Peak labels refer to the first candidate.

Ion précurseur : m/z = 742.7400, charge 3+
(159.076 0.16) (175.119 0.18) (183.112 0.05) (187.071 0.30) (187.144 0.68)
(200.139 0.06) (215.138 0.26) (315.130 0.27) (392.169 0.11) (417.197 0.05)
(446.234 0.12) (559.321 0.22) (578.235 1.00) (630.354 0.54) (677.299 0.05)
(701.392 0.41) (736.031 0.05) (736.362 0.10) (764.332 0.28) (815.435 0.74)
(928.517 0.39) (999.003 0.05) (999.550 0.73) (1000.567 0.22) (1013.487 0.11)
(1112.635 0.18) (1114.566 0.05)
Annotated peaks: 175.12 -> y1, 446.23 -> y4, 559.32 -> y5, 630.35 -> y6, 701.39 -> y7, 815.44 -> y8, 928.52 -> y9, 999.55 -> y10, 1112.64 -> y11, 215.14 -> b2, 417.20 -> b4, 1114.57 -> b11, 187.14 -> a2
Proposed sequence: TISDIAGQTNLLALNAAIEAAR
Conf.: confident, 99%
Elemental formula: C95H164N28O33
Theoretical neutral mass: 2225.2016 Da
Intensity explained: 62%
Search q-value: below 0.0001
Source protein: Methyl-accepting chemotaxis transducer/sensory box protein (PP_0779, Q88PR9)
Location: 334-355
Taxon: Pseudomonas putida
Neutral mass: 2225.198 Da
Stretches of unproven order: T1-I2, S3-D4, I5-L11, E19-A21

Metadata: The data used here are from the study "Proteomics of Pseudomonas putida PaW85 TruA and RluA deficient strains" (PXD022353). The sample was obtained from Pseudomonas putida KT2440. Conditions of this sample: strain: PaW85 (KT2440 isogenic); material: whole cells; genotype: rluA deletion; medium: M9 glucose + casamino acids; time: mid-log phase. Proteins were proteolysed with trypsin. Recorded on LTQ Orbitrap XL.